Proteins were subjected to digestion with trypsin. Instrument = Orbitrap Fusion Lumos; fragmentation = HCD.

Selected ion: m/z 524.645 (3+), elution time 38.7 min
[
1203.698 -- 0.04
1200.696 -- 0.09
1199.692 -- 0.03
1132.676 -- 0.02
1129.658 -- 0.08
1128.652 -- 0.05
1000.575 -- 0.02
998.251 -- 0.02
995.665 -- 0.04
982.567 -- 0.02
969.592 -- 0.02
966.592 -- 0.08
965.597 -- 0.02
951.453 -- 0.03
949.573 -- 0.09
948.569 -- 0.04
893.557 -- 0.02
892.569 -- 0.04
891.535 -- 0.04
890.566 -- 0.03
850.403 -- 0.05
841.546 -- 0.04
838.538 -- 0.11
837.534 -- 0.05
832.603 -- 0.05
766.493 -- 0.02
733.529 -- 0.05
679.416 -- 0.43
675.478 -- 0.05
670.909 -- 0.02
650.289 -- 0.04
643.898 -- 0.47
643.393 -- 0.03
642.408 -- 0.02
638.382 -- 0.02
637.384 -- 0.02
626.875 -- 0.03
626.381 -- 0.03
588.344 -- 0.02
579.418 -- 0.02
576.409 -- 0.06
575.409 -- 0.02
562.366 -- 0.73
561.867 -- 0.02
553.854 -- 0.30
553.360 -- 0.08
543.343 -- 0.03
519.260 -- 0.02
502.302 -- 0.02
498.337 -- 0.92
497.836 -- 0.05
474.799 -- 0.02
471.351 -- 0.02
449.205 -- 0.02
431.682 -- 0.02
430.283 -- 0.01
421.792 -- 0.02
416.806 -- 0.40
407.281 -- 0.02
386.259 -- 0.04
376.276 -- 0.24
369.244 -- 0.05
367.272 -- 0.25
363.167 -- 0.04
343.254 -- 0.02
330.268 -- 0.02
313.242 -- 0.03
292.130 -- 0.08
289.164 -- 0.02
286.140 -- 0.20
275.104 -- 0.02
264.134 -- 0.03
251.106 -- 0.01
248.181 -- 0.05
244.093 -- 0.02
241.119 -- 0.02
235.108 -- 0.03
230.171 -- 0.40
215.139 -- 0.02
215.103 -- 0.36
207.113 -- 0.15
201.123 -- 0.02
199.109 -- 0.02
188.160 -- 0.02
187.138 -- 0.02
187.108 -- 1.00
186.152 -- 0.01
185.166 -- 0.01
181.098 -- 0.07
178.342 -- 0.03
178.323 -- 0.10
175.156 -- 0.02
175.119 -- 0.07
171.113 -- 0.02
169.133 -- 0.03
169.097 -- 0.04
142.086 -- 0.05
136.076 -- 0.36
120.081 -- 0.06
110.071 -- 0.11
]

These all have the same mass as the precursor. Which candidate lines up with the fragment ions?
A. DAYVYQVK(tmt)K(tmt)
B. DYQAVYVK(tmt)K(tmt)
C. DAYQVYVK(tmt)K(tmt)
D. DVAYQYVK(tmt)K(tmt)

The answer is D. Matching b and y ions: 7 for A, 7 for B, 7 for C and 13 for D.

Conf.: 99%
Explained peaks: {"a2": 187.108, "y4^2+": 498.337, "y5^2+": 562.366, "y6^2+": 643.898, "y7^2+": 679.416, "y3^2+": 416.806, "cleaved tag": 230.171, "immonium Y": 136.076, "b2": 215.103, "y5-NH3^2+": 553.854, "y2^2+": 367.272, "y1": 376.276, "b3": 286.140, "internal-AY-CO": 207.113, "internal-YQ": 292.130, "y2": 733.529, "y3": 832.603, "y4": 995.665, "internal-AYQ": 363.167, "internal-AY": 235.108, "internal-YQ-CO": 264.134, "y7-NH3^2+": 670.909, "b4": 449.205, "internal-VA": 171.113}